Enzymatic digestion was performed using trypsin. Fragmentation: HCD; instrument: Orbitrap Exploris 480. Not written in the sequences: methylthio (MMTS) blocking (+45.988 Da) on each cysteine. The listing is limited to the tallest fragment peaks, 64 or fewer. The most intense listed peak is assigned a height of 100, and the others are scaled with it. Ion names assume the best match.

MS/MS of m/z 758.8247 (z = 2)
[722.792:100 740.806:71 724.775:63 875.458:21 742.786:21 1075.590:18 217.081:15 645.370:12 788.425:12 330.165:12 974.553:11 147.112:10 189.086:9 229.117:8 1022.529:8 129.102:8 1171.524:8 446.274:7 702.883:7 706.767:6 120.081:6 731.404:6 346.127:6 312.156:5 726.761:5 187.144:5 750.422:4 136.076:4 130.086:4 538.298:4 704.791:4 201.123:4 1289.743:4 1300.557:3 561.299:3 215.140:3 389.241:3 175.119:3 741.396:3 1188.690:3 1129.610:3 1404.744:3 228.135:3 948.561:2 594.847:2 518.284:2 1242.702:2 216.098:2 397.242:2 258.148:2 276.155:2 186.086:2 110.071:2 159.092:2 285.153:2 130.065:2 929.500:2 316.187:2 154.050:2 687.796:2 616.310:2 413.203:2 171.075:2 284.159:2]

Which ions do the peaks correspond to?
y1 175.119, y4 446.274, y5 561.299, y7 731.404, y8 788.425, y9 875.458, y10 1022.529, y11 1171.524, y12 1300.557, b2 217.081, b3 346.127, a2 189.086, imm(F) 120.081

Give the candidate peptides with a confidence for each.
SEECFSGGLDGTIR
Probability: 99%
Likely interfering peptide: IDTLTSQLKELEK (2+), giving y1 147.112, b2 229.117, y2 276.155, b3 330.165, y3 389.241, y4 518.284, y8 974.553, b10 1129.610, y10 1188.690, b11 1242.702